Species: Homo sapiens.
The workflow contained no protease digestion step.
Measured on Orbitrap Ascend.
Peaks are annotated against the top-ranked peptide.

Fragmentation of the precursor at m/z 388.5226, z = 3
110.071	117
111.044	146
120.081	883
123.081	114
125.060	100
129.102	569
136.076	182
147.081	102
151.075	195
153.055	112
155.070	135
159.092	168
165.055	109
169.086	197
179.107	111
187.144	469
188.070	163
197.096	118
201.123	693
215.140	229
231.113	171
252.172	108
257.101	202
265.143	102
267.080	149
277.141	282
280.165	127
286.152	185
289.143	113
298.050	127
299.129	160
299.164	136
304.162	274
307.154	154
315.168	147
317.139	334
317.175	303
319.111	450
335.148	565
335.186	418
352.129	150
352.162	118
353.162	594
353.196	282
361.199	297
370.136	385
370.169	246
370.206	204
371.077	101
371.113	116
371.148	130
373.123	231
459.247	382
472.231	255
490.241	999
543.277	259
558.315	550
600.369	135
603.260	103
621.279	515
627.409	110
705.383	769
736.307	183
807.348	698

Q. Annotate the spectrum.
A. 159.092: Imm-W | 179.107: b3^2 | 201.123: a2 | 315.168: KAD internal | 361.199: y2 | 472.231: y3-18 | 490.241: y3 | 543.277: b5 | 621.279: y4 | 736.307: y5 | 807.348: y6

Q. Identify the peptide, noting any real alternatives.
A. DLKADMERW (0.99)

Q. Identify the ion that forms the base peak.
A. The peak at m/z 490.241 belongs to y3, i.e. the last 3 residues (ERW), charge 1+.

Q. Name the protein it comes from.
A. Sorting nexin-30 (SNX30, Q5VWJ9), residues 385 to 393.